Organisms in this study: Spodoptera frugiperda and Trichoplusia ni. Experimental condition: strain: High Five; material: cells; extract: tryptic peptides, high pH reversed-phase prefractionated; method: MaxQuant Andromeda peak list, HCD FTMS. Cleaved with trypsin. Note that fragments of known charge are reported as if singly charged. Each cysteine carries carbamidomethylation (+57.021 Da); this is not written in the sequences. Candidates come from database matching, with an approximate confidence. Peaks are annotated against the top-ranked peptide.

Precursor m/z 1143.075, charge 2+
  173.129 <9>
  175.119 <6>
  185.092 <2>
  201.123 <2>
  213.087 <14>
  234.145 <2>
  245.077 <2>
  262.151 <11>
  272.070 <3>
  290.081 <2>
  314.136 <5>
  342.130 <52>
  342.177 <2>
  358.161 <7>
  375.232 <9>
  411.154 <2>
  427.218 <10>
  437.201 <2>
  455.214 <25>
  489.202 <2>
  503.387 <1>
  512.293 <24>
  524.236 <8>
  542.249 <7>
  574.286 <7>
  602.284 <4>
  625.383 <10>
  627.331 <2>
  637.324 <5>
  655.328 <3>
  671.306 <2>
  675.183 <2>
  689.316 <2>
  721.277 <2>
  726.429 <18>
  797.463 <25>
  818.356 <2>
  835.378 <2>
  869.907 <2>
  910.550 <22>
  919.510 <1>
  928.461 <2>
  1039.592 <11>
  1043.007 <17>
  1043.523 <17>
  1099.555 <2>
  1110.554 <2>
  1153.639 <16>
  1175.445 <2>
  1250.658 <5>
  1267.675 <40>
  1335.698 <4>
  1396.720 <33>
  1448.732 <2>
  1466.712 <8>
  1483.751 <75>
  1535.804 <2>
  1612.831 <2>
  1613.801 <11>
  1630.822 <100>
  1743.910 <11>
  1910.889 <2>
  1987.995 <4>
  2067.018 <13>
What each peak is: 173.13 a2; 175.12 y1; 185.09 internal PD-CO; 201.12 b2; 213.09 internal PD; 245.08 internal DE; 262.15 y2; 342.13 internal PDE; 358.16 internal DEI; 375.23 y3; 455.21 internal LPDE; 512.29 y4; 524.24 b5-H2O; 542.25 b5; 602.28 internal PDEIF; 625.38 y5; 627.33 a6; 637.32 b6-H2O; 655.33 b6; 689.32 internal PDEIFS; 726.43 y6; 797.46 y7; 910.55 y8; 928.46 y16-NH3++; 1039.59 y9; 1043.01 y18++; 1099.56 y19++; 1153.64 y10; 1250.66 y11-NH3; 1267.68 y11; 1396.72 y12; 1466.71 y13-NH3; 1483.75 y13; 1612.83 y14-H2O; 1613.80 y14-NH3; 1630.82 y14; 1743.91 y15; 1910.89 b17; 1988.00 y17; 2067.02 y18-H2O
Putative peptide: SLPDEIFSENNELATLHISR
Probability correct: 99%
PTMs: none; Molecular formula: C99H157N27O35; Calculated mass: 2284.1335 Da; Protein match: Protein artichoke (LOC113496318, A0A7E5VSG8); Protein positions: 255-274; Species: Trichoplusia ni; Residues whose order the peaks leave open: D4-E5